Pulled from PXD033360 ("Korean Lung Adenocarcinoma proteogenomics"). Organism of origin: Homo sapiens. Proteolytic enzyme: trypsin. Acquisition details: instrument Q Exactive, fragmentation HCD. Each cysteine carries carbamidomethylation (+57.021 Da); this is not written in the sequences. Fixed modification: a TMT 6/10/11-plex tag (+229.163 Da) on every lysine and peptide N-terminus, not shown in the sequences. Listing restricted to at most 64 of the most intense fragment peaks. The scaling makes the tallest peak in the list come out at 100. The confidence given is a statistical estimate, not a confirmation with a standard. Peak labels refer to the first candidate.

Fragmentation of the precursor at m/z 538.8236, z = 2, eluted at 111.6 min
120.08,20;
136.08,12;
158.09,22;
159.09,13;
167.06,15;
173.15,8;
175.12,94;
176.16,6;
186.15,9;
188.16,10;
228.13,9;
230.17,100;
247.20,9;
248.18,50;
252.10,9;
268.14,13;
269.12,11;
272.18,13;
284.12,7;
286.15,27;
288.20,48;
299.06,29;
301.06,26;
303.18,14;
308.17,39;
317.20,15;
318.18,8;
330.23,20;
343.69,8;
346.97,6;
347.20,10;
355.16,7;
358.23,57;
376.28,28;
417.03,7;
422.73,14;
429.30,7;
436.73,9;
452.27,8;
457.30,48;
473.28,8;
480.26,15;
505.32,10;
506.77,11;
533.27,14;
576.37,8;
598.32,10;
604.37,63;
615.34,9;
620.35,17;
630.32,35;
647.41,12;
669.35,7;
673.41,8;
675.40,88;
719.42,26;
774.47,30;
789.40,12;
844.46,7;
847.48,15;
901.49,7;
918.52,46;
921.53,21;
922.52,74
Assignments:
175.12,y(1)
303.18,y(2)
473.28,y(4)
620.35,y(5)
719.42,y(6)
358.23,b(1)
457.30,b(2)
604.37,b(3)
675.40,b(4)
774.47,b(5)
158.09,y(1)-NH3
286.15,y(2)-NH3
330.23,a(1)
429.30,a(2)
576.37,a(3)
647.41,a(4)
318.18,VFA internal
120.08,imm(F)
230.17,cleaved tag
Peptide: QVFAVQR
ID confidence: 0.99
Calculated mass: 1075.6341 Da | Share of listed intensity explained: 47% | Bonds covered: 6 of 6 | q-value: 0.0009 | Protein: Neutrophil elastase (ELANE, P08246) | Position in protein: 97-103 | Protein's organism: Homo sapiens | Observed mass: 1075.633 Da | Residues whose order the peaks leave open: none